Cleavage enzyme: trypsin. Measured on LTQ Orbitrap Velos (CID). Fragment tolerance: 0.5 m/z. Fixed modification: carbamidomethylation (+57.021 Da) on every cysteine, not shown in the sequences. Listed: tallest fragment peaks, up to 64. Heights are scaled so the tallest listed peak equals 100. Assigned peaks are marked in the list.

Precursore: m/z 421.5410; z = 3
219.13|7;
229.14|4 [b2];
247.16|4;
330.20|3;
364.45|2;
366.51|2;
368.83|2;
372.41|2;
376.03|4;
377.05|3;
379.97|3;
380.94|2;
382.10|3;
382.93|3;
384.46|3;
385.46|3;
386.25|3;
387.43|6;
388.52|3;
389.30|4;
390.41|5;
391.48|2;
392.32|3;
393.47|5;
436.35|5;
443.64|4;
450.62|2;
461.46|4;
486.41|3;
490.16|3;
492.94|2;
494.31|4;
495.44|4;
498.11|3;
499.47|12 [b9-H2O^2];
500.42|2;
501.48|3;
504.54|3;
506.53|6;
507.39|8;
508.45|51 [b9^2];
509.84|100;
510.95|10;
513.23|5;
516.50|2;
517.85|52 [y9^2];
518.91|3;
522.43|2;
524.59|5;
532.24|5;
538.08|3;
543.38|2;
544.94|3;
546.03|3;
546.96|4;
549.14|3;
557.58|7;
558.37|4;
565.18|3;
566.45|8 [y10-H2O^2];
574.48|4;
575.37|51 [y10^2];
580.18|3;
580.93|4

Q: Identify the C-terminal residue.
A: The residue is lysine (K).

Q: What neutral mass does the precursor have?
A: With 1.00728 as the proton mass, (m/z − 1.00728) × 3 = 1261.601 Da.

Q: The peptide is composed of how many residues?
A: Length: 11 residues.

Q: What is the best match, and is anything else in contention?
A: IDYGHQEATTK (strong)

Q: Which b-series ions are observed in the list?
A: b2 and b9.